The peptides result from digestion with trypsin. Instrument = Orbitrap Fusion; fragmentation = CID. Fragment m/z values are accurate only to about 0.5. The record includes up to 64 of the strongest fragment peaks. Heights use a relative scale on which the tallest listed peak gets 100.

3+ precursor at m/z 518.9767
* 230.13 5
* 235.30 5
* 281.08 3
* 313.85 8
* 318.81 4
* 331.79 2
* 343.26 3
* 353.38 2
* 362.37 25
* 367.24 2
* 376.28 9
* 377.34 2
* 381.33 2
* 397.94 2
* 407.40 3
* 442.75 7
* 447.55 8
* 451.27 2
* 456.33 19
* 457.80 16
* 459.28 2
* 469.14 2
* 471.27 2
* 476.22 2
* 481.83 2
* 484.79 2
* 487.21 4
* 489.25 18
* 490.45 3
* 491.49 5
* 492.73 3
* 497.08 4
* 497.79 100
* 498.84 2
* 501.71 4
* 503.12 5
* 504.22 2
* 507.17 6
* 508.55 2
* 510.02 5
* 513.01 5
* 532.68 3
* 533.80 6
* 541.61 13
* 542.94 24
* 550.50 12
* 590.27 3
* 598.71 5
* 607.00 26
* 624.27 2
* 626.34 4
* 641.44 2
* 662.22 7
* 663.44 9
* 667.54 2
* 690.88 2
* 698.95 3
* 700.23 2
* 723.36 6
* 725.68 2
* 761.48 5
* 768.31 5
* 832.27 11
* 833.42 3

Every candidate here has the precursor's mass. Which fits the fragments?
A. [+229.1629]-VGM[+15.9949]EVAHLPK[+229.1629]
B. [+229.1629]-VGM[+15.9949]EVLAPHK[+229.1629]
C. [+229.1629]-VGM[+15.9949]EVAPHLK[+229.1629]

Answer C: [+229.1629]-VGM[+15.9949]EVAPHLK[+229.1629]. In terms of matched b and y ions, the counts are 11 for A, 7 for B and 13 for C.

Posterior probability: 0.90
Assigned peaks: y1 376.28, y2 489.25, y3 626.34, y4 723.36, y4^2+ 362.37, y6^2+ 447.55, b4 662.22, b6 832.27, b8^2+ 533.80, b9^2+ 590.27, y2-H2O 471.27, b7-H2O^2+ 456.33, y1 isotope 377.34, y2 isotope 490.45, b6 isotope 833.42